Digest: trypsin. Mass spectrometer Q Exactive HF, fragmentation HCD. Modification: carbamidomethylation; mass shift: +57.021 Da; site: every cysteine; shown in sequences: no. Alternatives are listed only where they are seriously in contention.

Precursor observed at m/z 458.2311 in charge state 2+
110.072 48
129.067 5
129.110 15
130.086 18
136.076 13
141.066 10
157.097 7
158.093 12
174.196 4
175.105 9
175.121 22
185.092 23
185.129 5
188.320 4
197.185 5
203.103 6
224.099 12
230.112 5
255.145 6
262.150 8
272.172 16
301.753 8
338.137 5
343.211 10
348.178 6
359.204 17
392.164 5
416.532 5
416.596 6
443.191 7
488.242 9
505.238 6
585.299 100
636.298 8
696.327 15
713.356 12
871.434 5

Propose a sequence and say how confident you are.
TTQPESPR [confident, 99%]

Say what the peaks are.
158.09 y(1)-NH3, 175.11 a(2), 175.12 y(1), 185.09 b(2)-H2O, 203.10 b(2), 230.11 int TQ, 255.15 y(2)-NH3, 272.17 y(2), 348.18 y(6)-H2O++, 359.20 y(3), 488.24 y(4), 585.30 y(5), 696.33 y(6)-NH3, 713.36 y(6)

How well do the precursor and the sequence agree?
Against the calculated m/z of 458.2302, the error is +2.1 ppm.

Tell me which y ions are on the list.
y1, y2, y3, y4, y5 and y6.

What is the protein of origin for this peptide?
Synaptic vesicle glycoprotein 2A (SV2A, Q7L0J3), residues 352 to 359.

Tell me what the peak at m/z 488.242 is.
What appears at m/z 488.242 is y(4), namely the last 4 residues (ESPR), charge 1+.